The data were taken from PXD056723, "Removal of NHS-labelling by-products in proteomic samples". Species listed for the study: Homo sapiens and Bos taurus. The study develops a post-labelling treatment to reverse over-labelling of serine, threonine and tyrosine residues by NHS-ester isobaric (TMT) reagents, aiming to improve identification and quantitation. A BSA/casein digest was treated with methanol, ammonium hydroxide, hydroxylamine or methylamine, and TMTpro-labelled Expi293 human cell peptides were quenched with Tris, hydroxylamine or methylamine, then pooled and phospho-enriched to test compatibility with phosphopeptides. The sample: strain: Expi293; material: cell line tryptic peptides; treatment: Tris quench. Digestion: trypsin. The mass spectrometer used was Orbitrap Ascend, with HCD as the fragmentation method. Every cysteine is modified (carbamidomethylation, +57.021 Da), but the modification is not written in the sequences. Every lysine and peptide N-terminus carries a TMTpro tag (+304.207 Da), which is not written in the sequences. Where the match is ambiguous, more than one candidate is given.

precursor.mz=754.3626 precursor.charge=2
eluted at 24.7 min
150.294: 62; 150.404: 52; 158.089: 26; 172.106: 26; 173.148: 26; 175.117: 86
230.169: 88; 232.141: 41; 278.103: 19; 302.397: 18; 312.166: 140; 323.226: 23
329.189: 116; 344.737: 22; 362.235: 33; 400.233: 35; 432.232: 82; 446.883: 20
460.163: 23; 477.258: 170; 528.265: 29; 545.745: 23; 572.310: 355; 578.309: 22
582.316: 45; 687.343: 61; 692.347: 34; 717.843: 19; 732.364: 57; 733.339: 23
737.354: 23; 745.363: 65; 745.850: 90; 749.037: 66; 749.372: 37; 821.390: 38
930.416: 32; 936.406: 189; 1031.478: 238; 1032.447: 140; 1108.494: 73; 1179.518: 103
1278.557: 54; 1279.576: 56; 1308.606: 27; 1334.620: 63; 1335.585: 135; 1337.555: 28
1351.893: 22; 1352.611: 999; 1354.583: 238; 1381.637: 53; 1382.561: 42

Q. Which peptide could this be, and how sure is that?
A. GDTGGEDTAAPGR (confidence 0.99)

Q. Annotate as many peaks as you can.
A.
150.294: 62 [?]; 150.404: 52 [?]; 158.089: 26 [y1-NH3]; 172.106: 26 [?]; 173.148: 26 [?]; 175.117: 86 [y1]
230.169: 88 [?]; 232.141: 41 [y2]; 278.103: 19 [?]; 302.397: 18 [?]; 312.166: 140 [y3-NH3]; 323.226: 23 [?]
329.189: 116 [y3]; 344.737: 22 [?]; 362.235: 33 [b1]; 400.233: 35 [y4]; 432.232: 82 [?]; 446.883: 20 [?]
460.163: 23 [?]; 477.258: 170 [b2]; 528.265: 29 [?]; 545.745: 23 [?]; 572.310: 355 [y6]; 578.309: 22 [b3]
582.316: 45 [?]; 687.343: 61 [y7]; 692.347: 34 [b5]; 717.843: 19 [?]; 732.364: 57 [?]; 733.339: 23 [?]
737.354: 23 [?]; 745.363: 65 [precursor-H2O²⁺]; 745.850: 90 [precursor-NH3²⁺]; 749.037: 66 [?]; 749.372: 37 [?]; 821.390: 38 [b6]
930.416: 32 [y10]; 936.406: 189 [b7]; 1031.478: 238 [y11]; 1032.447: 140 [?]; 1108.494: 73 [b9]; 1179.518: 103 [b10]
1278.557: 54 [?]; 1279.576: 56 [?]; 1308.606: 27 [?]; 1334.620: 63 [?]; 1335.585: 135 [?]; 1337.555: 28 [?]
1351.893: 22 [?]; 1352.611: 999 [?]; 1354.583: 238 [?]; 1381.637: 53 [?]; 1382.561: 42 [?]

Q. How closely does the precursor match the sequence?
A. theoretical_mz=754.3690; error=-8.5 ppm.

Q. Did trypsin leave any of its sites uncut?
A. There are none.